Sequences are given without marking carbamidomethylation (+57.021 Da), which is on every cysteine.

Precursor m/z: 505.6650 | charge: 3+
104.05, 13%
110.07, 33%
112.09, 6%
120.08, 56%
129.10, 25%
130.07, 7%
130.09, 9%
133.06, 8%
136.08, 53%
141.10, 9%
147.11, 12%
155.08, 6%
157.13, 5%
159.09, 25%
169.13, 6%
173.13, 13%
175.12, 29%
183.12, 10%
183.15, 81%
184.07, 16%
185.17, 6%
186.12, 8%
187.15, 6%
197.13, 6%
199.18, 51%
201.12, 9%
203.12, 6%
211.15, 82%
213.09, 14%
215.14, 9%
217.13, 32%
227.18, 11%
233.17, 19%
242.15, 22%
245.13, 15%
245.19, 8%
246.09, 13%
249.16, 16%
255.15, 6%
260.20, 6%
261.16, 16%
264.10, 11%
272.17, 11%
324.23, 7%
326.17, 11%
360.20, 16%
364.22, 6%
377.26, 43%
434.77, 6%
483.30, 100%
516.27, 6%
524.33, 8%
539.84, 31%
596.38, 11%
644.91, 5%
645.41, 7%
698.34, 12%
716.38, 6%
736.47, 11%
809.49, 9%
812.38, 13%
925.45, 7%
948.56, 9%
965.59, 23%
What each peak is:
m/z 175.12: y1
m/z 272.17: y2
m/z 377.26: y6^2
m/z 434.77: y7^2
m/z 965.59: y8
m/z 483.30: y8^2
m/z 539.84: y9^2
m/z 596.38: y10^2
m/z 644.91: y11^2
m/z 227.18: b2
m/z 324.23: b3
m/z 255.15: y2-NH3
m/z 524.33: y4-NH3
m/z 948.56: y8-NH3
m/z 199.18: a2
m/z 326.17: internal-IPD
m/z 112.09: imm(R-NH3)
m/z 645.41: y11^2 isotope
Candidate: LIPLIPDIVIRPR [99%]
Formula: C72H127N19O16
Explained intensity: 33%
Cleavages seen: 8 of 12
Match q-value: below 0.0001
Residues whose order the peaks leave open: I8-R11

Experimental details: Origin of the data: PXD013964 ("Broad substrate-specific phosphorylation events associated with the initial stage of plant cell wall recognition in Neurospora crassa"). This sample is of Neurospora crassa origin. Protein cleavage by trypsin. The instrument was Q Exactive.